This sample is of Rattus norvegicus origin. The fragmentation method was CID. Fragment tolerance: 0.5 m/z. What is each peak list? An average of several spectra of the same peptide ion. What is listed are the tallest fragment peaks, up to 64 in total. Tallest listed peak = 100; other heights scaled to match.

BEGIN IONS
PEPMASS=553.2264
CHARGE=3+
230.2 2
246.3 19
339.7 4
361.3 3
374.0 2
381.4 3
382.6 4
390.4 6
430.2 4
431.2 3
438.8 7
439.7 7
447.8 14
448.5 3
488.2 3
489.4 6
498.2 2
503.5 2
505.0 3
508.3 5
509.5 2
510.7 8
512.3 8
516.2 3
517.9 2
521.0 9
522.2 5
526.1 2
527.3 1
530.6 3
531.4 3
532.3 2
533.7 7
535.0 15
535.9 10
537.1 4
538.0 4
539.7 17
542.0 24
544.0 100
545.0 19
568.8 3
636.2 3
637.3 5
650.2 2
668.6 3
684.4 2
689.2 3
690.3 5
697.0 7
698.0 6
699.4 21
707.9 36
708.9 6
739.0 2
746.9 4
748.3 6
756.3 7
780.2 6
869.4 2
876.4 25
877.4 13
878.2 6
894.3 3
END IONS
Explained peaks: y2+ +VK (246.3), y7+ (780.2), y8+ +N (894.3), y8++ (447.8), y12++ (707.9), b5+ (636.2), y12-H2O++ (699.4), b4+ or y4+ (521.0)
Candidates:
- IEYDDQNDGSC[Carbamidomethyl]DVK 0.99
PTMs: carbamidomethylation on C11
Molecular formula: C66H100N18O30S
Calculated mass: 1656.6573 Da
Bonds covered: 5 of 13